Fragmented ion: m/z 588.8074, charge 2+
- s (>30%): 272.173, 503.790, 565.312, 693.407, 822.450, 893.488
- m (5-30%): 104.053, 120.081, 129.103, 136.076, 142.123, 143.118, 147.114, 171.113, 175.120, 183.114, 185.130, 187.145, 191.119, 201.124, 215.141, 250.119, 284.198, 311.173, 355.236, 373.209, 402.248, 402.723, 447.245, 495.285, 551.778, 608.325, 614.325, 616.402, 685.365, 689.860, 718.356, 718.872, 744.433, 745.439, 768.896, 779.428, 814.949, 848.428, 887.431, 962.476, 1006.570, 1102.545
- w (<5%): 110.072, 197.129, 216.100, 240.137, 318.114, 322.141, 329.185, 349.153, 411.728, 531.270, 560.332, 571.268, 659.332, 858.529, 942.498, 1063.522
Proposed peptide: LTNYANLDPR
How sure: almost certain, 99%
Also possible: nothing close
Modified residues: none
Elemental formula: C51H81N15O17
Explained intensity: 30%
From protein: Polyamine ABC transporter, periplasmic polyamine-binding protein (DVU_0095, Q72FW8)
Position in protein: 101-110
Species: Nitratidesulfovibrio vulgaris
Precursor neutral mass: 1175.600 Da
Order not shown by the fragments: N6-D8
Annotation: 175.120: y(1), 272.173: y(2), 614.325: y(5), 685.365: y(6), 848.428: y(7), 962.476: y(8), 1063.522: y(9), 215.141: b(2), 329.185: b(3), 197.129: b(2)-H2O, 311.173: b(3)-H2O, 887.431: b(8)-H2O, 187.145: a(2), 349.153: internal NYA, 136.076: imm(Y)

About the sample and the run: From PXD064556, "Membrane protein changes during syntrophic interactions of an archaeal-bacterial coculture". Organisms in this study: Nitratidesulfovibrio vulgaris str. Hildenborough and Methanococcus maripaludis S2. Experimental condition: material: whole cells; medium: CCMA medium, anaerobic, 37 °C; time: stationary phase. Peptides were generated by digestion with trypsin. Fragmentation by HCD; spectra measured on Orbitrap Exploris 480.